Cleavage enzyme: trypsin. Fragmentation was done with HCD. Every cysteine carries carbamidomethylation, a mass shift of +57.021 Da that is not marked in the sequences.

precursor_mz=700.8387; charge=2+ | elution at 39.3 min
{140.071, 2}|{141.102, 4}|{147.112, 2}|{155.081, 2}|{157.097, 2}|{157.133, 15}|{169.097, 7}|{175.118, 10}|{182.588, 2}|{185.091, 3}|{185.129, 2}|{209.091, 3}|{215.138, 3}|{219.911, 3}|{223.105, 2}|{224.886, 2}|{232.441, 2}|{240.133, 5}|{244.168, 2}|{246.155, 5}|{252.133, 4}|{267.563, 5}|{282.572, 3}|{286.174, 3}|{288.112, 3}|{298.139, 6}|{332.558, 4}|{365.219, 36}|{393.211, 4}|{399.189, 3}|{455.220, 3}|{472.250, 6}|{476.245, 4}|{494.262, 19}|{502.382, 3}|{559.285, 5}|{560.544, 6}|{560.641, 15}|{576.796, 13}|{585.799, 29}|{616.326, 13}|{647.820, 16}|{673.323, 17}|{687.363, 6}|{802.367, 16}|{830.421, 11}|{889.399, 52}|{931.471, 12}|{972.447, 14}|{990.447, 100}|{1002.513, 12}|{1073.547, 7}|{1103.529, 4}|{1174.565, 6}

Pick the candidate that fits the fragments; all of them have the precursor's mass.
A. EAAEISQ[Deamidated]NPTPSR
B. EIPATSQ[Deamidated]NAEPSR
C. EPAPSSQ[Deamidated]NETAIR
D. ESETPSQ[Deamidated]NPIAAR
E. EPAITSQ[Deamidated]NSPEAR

EPAITSQ[Deamidated]NSPEAR, listed as E. Matched b and y fragment ions: 1 for A, 6 for B, 4 for C, 2 for D and 11 for E.

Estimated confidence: firm
Matched peaks: {"int PA-CO": 141.10, "int SP-CO": 157.10, "int AI-CO": 157.13, "int PA": 169.10, "y1": 175.12, "int SP": 185.09, "int AI": 185.13, "b2-H2O": 209.09, "int IT": 215.14, "y2": 246.16, "int AIT": 286.17, "b3": 298.14, "b4-H2O": 393.21, "y4-NH3": 455.22, "y4": 472.25, "b5-H2O": 494.26, "y5": 559.29, "y6": 673.32, "y7": 802.37, "y8": 889.40, "y9": 990.45, "y10": 1103.53, "y11": 1174.57}